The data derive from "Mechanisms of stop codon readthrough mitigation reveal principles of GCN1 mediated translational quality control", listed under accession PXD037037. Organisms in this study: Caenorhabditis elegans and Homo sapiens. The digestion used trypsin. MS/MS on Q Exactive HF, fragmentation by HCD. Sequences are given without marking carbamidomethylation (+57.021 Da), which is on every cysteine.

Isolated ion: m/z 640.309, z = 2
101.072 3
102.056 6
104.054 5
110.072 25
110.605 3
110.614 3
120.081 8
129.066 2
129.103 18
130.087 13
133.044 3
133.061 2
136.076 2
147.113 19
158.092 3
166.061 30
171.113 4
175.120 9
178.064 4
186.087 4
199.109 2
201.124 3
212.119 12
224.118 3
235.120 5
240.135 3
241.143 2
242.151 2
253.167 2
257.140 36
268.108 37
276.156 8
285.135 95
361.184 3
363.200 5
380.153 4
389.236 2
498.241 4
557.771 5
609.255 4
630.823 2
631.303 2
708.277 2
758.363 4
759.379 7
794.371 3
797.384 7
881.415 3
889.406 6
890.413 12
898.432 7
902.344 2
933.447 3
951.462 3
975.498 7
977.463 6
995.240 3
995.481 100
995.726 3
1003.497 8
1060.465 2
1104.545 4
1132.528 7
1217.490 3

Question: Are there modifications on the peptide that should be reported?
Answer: Nope.

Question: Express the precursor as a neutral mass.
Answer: Taking the proton mass 1.00728 off the m/z and then multiplying by 2 gives 1278.603 Da.

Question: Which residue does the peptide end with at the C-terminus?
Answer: Arginine (R)

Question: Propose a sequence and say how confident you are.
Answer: FHPTGTFESTR
Reliability: firm, 99%
Runners-up: none in contention

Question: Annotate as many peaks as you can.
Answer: 102.056 is immonium E, 110.072 is immonium H, 120.081 is immonium F, 158.092 is y(1)-NH3, 171.113 is int PT-CO, 175.120 is y(1), 199.109 is int PT, 235.120 is int HP, 257.140 is a(2), 285.135 is b(2), 363.200 is y(3), 498.241 is y(9)^2, 557.771 is y(10)-H2O^2, 631.303 is prec-H2O^2, 797.384 is y(7), 881.415 is y(8)-NH3, 898.432 is y(8), 977.463 is y(9)-H2O, 995.481 is y(9), 1132.528 is y(10)

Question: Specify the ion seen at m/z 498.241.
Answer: At m/z 498.241 the ion is y(9)^2, which denotes the last 9 residues (PTGTFESTR), charge 2+.